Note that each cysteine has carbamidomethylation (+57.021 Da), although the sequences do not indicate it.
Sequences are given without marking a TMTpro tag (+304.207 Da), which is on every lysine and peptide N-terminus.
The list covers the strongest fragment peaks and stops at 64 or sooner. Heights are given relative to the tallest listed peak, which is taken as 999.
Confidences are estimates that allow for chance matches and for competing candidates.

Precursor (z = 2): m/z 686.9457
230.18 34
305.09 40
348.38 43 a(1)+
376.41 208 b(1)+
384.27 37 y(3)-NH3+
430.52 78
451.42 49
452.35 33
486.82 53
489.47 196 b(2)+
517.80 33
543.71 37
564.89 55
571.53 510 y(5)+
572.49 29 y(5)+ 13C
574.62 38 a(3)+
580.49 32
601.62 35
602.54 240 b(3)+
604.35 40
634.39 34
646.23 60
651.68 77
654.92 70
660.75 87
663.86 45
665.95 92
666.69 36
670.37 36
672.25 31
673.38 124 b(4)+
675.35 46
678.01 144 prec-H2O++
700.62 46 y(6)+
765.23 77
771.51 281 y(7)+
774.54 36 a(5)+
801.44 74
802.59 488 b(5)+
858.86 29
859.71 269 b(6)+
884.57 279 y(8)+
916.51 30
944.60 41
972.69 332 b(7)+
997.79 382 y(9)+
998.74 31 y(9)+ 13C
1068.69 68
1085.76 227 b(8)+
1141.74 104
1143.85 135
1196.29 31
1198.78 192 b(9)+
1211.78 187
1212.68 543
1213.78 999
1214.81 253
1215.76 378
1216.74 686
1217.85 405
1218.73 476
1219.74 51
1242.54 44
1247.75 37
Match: ALLAEGIILR [0.99]
Intensity explained: 42%; Cleavages seen: 9 of 9; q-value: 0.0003; Species: Mus musculus; Neutral mass: 1371.877 Da; Residues the ladder does not order: none

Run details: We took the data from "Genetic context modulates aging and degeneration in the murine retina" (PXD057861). The sample originates from Mus musculus. The digesting enzyme was trypsin. Fragmentation by CID; spectra measured on Orbitrap Eclipse. Low-resolution MS/MS; allow 0.5 m/z on fragment masses.